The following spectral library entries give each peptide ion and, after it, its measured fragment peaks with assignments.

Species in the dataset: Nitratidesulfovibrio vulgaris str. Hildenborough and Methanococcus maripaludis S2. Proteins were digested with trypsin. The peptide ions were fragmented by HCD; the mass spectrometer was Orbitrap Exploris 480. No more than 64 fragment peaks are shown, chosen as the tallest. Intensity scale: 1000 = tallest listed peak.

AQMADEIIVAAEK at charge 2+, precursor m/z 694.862
1300.6526		38 "y12-NH3"
1189.6198		564 "y11"
1058.5773		460 "y10"
987.5392		344 "y9"
919.9438		75
914.4705		29
872.5151		120 "y8"
854.4845		20
843.4294		38
826.8984		96
783.4254		25
772.3887		27
769.8751		23
759.3289		23
744.4856		25
743.4719		153 "y7"
730.3489		21
712.3830		100
677.3444		37
673.3263		54
662.8353		22
659.3069		20
650.3408		79 "y12-H2O++"
641.3517		67
630.3851		242 "y6"
599.3046		25
560.2392		80
558.1874		25
542.2866		56
532.2427		21
517.3006		218 "y5"
471.2477		38 "DEII internal"
447.1532		61 "MADE internal"
429.2017		57 "ADEI internal"
429.1379		22
418.2317		252 "y4"
402.1817		34 "b4"
385.1553		27 "b4-NH3"
358.1628		44 "DEI internal"
347.1934		113 "y3"
331.1448		181 "b3"
318.1150		28 "MAD internal"
316.1166		29 "ADE internal"
314.1183		40 "b3-NH3"
284.2006		21 "IVA internal"
276.1571		48 "y2"
258.1472		37 "y2-H2O"
245.0767		24 "DE internal"
218.0968		23
203.0863		33 "MA internal"
200.1038		1000 "b2"
183.0771		333 "b2-NH3"
175.1196		20
175.0907		29 "MA-CO internal"
172.1095		43 "a2"
170.0938		25
166.0506		53
159.0933		28
155.0823		35
147.1137		54 "y1"
129.1028		59 "y1-H2O"
120.0812		24
117.6230		22
104.0533		53 "imm. M"
Match confidence: 0.99

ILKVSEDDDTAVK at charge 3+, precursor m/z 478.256
1079.4869		92
1078.4971		186 "y10"
1060.4869		43 "y10-H2O"
979.4255		165 "y9"
963.4585		346
961.4139		57 "y9-H2O"
945.4525		54
834.4174		244
778.4097		123
763.3484		82 "y7"
734.2698		62
728.2842		71
727.2993		233
726.2862		100
719.3895		147
714.3671		79
694.3701		50
680.3273		55
660.3365		398 "y12++"
651.3298		91 "y12-H2O++"
648.3222		58 "y6"
644.3588		71
640.3126		46
612.2731		44
603.7949		1000 "y11++"
598.3967		87
594.7853		130 "y11-H2O++"
588.3495		216
546.2800		293
537.2719		61
533.2936		66 "y5"
488.2009		66
482.2325		56
473.3177		272
473.2278		53
456.2929		172
440.5628		93 "y12+++"
418.2654		62 "y4"
392.2465		62
373.1710		82 "y7-H2O++"
360.1994		63
341.2577		46 "LKV internal"
312.0632		63
303.2152		80
283.1329		42
256.1665		52
246.1817		45 "y2"
244.1302		104
242.1853		92 "LK internal"
237.1637		185
227.1759		136 "b2"
226.1195		131
201.1238		326 "y4-NH3++"
199.1809		677 "a2"
175.1194		191
173.0913		67 "TA internal"
155.0818		49 "TA-H2O internal"
147.1130		190 "y1"
136.0758		92
130.0867		110 "y1-NH3"
129.1025		870 "y1-H2O"
120.0807		92
110.0714		95
104.0533		51
Match confidence: 0.99